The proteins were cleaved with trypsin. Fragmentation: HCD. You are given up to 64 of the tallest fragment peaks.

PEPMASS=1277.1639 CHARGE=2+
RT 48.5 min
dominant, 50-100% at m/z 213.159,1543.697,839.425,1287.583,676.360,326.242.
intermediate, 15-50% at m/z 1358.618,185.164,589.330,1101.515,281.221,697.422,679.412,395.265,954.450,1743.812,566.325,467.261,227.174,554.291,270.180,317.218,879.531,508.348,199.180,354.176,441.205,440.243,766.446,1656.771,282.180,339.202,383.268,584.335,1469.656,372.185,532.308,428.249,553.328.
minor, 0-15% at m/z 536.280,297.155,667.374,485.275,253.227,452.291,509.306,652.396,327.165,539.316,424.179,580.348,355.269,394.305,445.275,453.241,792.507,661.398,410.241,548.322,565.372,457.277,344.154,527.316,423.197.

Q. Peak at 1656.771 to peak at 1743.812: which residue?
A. Subtraction gives 87.041, which matches the residue mass of serine (S) (87.032).

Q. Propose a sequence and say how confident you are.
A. VLILGSGGLSIGQAGEFDYSGSQAVK (prob. 0.99)

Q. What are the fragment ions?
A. 213.16: b2, 1543.70: y15, 839.43: y8, 1287.58: y12, 676.36: y7, 326.24: b3, 1358.62: y13, 185.16: a2, 589.33: y6, 1101.52: y10, 697.42: b8, 679.41: b8-H2O, 954.45: y9, 1743.81: y17, 227.17: int LI, 317.22: y3, 879.53: b10-H2O, 199.18: int LI-CO, 1656.77: y16, 1469.66: y14-NH3, 532.31: y5, 428.25: y4-NH3, 445.28: y4, 565.37: b6-H2O, 344.15: int GSQA

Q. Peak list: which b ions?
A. b2, b3 and b8.

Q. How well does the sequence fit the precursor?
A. Compared with the calculated m/z (1277.1634), the error amounts to +0.4 ppm.

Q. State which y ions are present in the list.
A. y3, y4, y5, y6, y7, y8, y9, y10, y12, y13, y15, y16 and y17.

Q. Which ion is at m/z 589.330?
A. Ion y6 is the peak at m/z 589.330: the last 6 residues (GSQAVK), charge 1+.